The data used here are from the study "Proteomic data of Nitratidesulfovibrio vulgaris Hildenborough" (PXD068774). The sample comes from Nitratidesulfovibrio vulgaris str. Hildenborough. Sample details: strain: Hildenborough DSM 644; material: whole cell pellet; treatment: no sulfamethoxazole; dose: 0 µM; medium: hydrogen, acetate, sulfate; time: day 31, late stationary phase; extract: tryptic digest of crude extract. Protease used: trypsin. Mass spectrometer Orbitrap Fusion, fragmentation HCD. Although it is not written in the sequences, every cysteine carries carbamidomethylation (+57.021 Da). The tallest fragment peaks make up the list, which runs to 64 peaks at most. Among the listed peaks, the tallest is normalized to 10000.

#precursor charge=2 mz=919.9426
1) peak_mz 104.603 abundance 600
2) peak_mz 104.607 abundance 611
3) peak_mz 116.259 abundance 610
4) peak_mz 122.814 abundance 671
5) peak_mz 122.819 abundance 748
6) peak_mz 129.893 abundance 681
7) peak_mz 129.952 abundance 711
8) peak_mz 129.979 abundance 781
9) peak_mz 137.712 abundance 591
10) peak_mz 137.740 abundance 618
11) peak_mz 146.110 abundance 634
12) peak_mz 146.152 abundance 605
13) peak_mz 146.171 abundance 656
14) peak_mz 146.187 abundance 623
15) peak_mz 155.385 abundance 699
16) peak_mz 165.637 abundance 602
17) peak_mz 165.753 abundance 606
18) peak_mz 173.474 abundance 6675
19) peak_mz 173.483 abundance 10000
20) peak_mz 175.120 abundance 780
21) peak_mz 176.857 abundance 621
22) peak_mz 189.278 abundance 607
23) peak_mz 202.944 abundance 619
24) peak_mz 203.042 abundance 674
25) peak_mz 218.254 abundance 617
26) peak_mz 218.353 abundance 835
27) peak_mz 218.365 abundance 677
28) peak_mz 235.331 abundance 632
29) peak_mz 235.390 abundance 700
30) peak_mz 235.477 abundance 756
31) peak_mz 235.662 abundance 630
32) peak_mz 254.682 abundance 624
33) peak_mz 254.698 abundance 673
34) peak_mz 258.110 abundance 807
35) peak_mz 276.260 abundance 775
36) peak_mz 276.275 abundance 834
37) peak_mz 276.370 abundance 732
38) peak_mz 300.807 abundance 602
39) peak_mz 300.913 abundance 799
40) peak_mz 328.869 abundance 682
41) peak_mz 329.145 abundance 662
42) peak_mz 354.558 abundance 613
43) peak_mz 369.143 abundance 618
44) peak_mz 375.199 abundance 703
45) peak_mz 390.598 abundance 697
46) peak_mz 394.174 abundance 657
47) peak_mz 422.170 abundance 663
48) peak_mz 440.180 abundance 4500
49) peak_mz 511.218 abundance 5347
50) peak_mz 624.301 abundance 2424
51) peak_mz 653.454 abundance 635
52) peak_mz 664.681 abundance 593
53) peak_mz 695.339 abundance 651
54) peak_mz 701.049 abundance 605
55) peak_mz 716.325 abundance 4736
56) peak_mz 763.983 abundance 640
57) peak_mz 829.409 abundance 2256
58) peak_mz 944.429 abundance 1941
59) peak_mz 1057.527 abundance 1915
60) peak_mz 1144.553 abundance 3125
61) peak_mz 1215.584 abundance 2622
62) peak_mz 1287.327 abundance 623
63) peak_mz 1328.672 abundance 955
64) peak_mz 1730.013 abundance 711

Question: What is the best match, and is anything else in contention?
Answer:
1) [-17.0265]-QAGEAALASLDLPEDEAR: very strong, 99%

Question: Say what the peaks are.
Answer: 175.12 -> y1, 375.20 -> y3, 716.33 -> y6, 829.41 -> y7, 944.43 -> y8, 1057.53 -> y9, 1144.55 -> y10, 1215.58 -> y11, 1328.67 -> y12, 369.14 -> b4, 440.18 -> b5, 511.22 -> b6, 624.30 -> b7, 695.34 -> b8, 422.17 -> b5-H2O, 258.11 -> AGE internal, 329.15 -> AGEA internal

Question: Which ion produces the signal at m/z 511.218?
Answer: m/z 511.218 is labelled b6, which refers to the first 6 residues (QAGEAA), charge 1+.